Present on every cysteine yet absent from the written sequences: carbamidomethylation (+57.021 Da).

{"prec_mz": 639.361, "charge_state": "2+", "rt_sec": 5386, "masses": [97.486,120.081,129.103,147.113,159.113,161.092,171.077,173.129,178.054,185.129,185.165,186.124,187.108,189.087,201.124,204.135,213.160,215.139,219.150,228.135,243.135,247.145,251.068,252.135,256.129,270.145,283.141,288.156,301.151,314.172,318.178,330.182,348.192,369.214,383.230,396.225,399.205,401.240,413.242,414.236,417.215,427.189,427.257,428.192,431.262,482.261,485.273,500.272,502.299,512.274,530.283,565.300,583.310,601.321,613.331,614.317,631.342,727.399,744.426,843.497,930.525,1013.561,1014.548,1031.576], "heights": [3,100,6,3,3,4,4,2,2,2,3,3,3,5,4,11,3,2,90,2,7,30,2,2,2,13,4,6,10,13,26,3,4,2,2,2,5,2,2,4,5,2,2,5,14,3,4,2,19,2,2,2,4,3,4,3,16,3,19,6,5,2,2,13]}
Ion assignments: none made
Peptide matches: no peptide assigned

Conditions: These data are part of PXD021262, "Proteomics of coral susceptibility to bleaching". Recorded for this sample: organism: Montipora capitata; material: coral tissue and skeletal matrix. The protease used was trypsin. Setup: Q Exactive, HCD.